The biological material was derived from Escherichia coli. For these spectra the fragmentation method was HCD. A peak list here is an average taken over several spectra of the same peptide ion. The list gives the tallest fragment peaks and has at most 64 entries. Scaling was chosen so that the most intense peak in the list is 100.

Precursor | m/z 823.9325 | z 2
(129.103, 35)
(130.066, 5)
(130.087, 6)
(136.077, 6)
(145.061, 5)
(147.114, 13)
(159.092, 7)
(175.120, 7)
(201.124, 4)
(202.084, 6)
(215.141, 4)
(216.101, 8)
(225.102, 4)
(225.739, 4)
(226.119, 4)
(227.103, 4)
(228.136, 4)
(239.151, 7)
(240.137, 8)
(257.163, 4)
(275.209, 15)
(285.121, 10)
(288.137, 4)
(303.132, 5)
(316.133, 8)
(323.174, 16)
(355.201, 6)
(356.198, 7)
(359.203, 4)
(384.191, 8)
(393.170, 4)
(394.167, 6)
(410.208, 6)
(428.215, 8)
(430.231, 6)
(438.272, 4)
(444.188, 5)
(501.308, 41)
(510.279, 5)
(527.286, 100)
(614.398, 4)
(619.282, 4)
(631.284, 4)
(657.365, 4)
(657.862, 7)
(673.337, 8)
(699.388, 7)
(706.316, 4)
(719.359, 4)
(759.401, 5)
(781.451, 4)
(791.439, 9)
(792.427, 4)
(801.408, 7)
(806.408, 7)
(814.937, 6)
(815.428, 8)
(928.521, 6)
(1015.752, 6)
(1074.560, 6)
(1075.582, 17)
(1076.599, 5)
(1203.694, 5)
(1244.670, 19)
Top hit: WEQKFFTELYKK [firm, 99%]
Mods: none
Backbone bonds with an ion: 8 of 11
Organism: Escherichia coli
Fragment matches: 129.103 -> y1-H2O, 130.087 -> y1-NH3, 136.077 -> imm(Y), 147.114 -> y1, 159.092 -> imm(W), 275.209 -> y2, 288.137 -> a2, 316.133 -> b2, 438.272 -> y3, 444.188 -> b3, 657.365 -> y10-H2O²⁺, 657.862 -> y10-NH3²⁺, 719.359 -> b5, 781.451 -> y6, 814.937 -> precursor-H2O²⁺, 815.428 -> precursor-NH3²⁺, 928.521 -> y7, 1075.582 -> y8, 1076.599 -> y8 M+1, 1203.694 -> y9